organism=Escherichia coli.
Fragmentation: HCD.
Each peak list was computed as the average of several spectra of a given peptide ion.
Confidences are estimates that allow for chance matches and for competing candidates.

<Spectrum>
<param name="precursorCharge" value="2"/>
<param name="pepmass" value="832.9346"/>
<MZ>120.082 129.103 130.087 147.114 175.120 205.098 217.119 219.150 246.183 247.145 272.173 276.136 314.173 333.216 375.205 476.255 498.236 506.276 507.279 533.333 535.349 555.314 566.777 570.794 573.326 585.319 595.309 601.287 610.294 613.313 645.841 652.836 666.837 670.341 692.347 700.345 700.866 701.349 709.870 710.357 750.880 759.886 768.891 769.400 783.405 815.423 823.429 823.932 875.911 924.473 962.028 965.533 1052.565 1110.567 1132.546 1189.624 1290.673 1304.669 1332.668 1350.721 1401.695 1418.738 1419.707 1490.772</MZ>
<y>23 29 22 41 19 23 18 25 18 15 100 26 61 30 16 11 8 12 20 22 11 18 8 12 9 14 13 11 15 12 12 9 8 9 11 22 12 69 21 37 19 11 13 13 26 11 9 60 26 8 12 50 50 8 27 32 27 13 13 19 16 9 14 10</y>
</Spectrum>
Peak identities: 147.114: y1+; 246.183: y2+; 333.216: y3+; 533.333: y5+; 670.341: y6+; 965.533: y9+; 1052.565: y10+; 1189.624: y11+; 1290.673: y12+; 645.841: y12++; 1418.738: y13+; 709.870: y13++; 783.405: y14++; 247.145: b2+; 375.205: b3+; 476.255: b4+; 613.313: b5+; 700.345: b6+; 1132.546: b10+; 566.777: b10++; 610.294: b11++; 1332.668: b12+; 666.837: b12++; 1419.707: b13+; 710.357: b13++; 759.886: b14++; 129.103: y1-H2O+; 130.087: y1-NH3+; 700.866: y13-H2O++; 601.287: b11-H2O++; 1401.695: b13-H2O+; 701.349: b13-H2O++; 750.880: b14-H2O++; 219.150: a2+; 585.319: a5+; 1304.669: a12+; 823.932: p-H2O++; 276.136: int FQ; 120.082: imm(F)
Peptide: VFQTHSPVVDSISVK with a sodium ion in place of a proton (+21.982 Da) (unlocalised)
Posterior probability: 99%
Close rivals: none in contention
Protein's organism: Escherichia coli